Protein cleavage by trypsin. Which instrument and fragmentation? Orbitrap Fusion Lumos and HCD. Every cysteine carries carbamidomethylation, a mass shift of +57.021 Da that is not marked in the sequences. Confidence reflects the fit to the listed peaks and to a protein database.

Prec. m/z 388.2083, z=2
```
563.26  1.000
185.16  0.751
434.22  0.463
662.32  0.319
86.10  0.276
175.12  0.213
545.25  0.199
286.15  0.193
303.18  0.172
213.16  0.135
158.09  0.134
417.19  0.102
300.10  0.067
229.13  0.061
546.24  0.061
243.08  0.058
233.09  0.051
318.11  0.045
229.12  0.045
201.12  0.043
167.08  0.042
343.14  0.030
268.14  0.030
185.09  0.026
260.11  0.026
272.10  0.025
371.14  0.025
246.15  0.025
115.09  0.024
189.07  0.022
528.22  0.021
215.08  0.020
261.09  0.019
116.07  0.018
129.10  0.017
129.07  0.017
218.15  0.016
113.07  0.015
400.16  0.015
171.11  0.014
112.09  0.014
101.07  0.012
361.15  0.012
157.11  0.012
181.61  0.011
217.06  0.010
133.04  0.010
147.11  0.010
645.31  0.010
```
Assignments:
86.10 Imm-L/I
101.07 internal GA-CO
112.09 Imm-R-NH3
129.07 internal GA
157.11 y1-H2O
158.09 y1-NH3
175.12 y1
185.16 a2
189.07 internal MG
201.12 internal VE-CO
213.16 b2
229.12 internal VE
229.13 y2-NH3
233.09 internal EM-CO
243.08 internal EM-H2O
246.15 y2
260.11 internal MGA
261.09 internal EM
286.15 y3-NH3
300.10 internal EMG-H2O
303.18 y3
318.11 internal EMG
417.19 y4-NH3
434.22 y4
545.25 y5-H2O
546.24 y5-NH3
563.26 y5
662.32 y6
Peptide candidates:
- LVEMGAR (very high)
Precursor mass error: -4.8 ppm
Matched intensity: 92%
Backbone bonds with an ion: 6 of 6
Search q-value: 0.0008
Order taken from the database: none